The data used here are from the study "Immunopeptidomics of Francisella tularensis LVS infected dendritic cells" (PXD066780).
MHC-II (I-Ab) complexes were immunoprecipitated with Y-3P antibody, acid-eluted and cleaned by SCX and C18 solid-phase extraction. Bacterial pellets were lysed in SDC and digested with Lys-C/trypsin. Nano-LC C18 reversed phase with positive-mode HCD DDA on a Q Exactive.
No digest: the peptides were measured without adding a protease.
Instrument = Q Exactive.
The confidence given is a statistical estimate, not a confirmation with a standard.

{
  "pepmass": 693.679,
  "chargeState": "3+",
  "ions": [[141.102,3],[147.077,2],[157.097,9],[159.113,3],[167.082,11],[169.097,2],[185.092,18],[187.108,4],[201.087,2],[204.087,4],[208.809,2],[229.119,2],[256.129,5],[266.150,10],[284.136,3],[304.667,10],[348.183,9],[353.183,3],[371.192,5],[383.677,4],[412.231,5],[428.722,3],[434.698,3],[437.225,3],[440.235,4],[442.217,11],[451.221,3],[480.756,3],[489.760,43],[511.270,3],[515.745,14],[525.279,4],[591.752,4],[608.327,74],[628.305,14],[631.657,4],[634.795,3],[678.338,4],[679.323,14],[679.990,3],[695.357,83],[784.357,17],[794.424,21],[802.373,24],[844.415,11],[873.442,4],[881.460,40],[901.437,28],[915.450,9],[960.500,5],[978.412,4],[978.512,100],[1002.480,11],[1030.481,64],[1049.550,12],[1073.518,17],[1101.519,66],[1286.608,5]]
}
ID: ADGREVSSVEAPSVSPARHQ
How sure: 99%
PTMs: none
Molecular formula: C85H139N29O32
Explained intensity: 90%
Bonds covered: 14 of 19
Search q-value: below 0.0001
Order not fixed by the main ion series: A1-D2, G3-V6
Ions assigned:
| m/z | ion |
|---|---|
| 141.102 | int AP-CO |
| 147.077 | y1 |
| 157.097 | int PS-CO |
| 159.113 | int VS-CO |
| 167.082 | int PS-H2O |
| 169.097 | int AP |
| 185.092 | int PS |
| 187.108 | int VS |
| 201.087 | int EA |
| 229.119 | int EV |
| 256.129 | int APS |
| 284.136 | y2 |
| 304.667 | y5(2+) |
| 348.183 | y6(2+) |
| 371.192 | int PSVS |
| 412.231 | int SPAR |
| 440.235 | y3 |
| 442.217 | b9-H2O(2+) |
| 451.221 | b9(2+) |
| 480.756 | y9-H2O(2+) |
| 489.760 | y9(2+) |
| 511.270 | y4 |
| 515.745 | b10(2+) |
| 525.279 | y10(2+) |
| 608.327 | y5 |
| 628.305 | b6 |
| 631.657 | y18(3+) |
| 634.795 | b13-NH3(2+) |
| 678.338 | y6-NH3 |
| 695.357 | y6 |
| 784.357 | b8-H2O |
| 794.424 | y7 |
| 802.373 | b8 |
| 873.442 | a9 |
| 881.460 | y8 |
| 901.437 | b9 |
| 960.500 | y9-H2O |
| 978.512 | y9 |
| 1002.480 | a10 |
| 1030.481 | b10 |
| 1049.550 | y10 |
| 1073.518 | a11 |
| 1101.519 | b11 |